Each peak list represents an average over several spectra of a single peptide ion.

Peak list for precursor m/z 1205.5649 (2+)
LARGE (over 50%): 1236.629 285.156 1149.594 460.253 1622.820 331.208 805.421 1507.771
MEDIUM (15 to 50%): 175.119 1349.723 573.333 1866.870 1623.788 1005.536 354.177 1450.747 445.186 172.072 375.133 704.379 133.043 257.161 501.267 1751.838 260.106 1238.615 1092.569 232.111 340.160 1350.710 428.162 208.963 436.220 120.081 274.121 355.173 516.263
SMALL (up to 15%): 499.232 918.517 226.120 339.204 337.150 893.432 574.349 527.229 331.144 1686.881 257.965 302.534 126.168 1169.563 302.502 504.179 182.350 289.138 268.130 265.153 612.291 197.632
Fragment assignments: 175.119 [y1], 331.208 [y3], 460.253 [y4], 573.333 [y5], 704.379 [y6], 805.421 [y7], 918.517 [y8], 1005.536 [y9], 1092.569 [y10], 1149.594 [y11], 1236.629 [y12], 1349.723 [y13], 1450.747 [y14], 1507.771 [y15], 1622.820 [y16], 1751.838 [y17], 1866.870 [y18], 172.072 [b2], 285.156 [b3], 445.186 [b4], 268.130 [b3-NH3], 428.162 [b4-NH3], 527.229 [b5-NH3], 257.161 [a3], 232.111 [int C[Carbamidomethyl]V-CO], 260.106 [int C[Carbamidomethyl]V], 274.121 [int LC[Carbamidomethyl]], 331.144 [int GLC[Carbamidomethyl]], 375.133 [int C[Carbamidomethyl]VD], 504.179 [int C[Carbamidomethyl]VDE], 133.043 [Imm-C(cam)], 1350.710 [y13 M+1]
Candidate: NGLC[Carbamidomethyl]VDEN[Deamidated]GTLSGSSLTMIEGVR
Confidence: 0.99
Modified residues: carbamidomethylation on C4 and deamidation on N8
Elemental formula: C97H164N28O39S2
Monoisotopic mass: 2409.1152 Da
Share of listed intensity explained: 74%
Cleavages seen: 20 of 22

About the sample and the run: Origin (species): Escherichia coli. The spectra were recorded with HCD fragmentation.